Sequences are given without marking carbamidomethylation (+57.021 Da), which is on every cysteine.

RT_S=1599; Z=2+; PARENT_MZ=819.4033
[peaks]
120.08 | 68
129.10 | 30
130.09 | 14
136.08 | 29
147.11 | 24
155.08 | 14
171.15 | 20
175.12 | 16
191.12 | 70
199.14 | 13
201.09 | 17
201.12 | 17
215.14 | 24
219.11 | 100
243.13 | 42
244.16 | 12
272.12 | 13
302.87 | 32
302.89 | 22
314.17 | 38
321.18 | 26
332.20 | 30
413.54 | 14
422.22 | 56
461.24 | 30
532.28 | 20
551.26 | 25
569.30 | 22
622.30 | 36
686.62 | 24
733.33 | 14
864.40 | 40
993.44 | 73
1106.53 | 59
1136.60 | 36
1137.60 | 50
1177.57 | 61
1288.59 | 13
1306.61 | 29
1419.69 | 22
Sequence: AFLEALQ(+0.98)NQAETSSK
Match confidence: 99%
Matched intensity: 74% | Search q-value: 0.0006 | Taxon: Mus musculus | Precursor neutral mass: 1636.792 Da | Stretches of unproven order: A1-F2, N8-Q9
Identified fragments: 147.11 = y1 | 321.18 = y3 | 422.22 = y4 | 551.26 = y5 | 622.30 = y6 | 864.40 = y8 | 993.44 = y9 | 1106.53 = y10 | 1177.57 = y11 | 1306.61 = y12 | 1419.69 = y13 | 219.11 = b2 | 332.20 = b3 | 461.24 = b4 | 532.28 = b5 | 129.10 = y1-H2O | 130.09 = y1-NH3 | 733.33 = y7-NH3 | 1288.59 = y12-H2O | 191.12 = a2 | 201.09 = int EA | 215.14 = int LE-CO | 243.13 = int LE | 314.17 = int LEA | 120.08 = imm. F

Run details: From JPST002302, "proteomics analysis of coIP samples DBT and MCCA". Source organism: Mus musculus. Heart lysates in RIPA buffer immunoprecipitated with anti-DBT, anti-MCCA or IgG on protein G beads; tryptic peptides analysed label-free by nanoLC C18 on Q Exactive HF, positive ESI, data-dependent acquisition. Sample conditions: treatment: anti-DBT antibody pull-down. Protease for the digest: trypsin. Fragmentation type: HCD.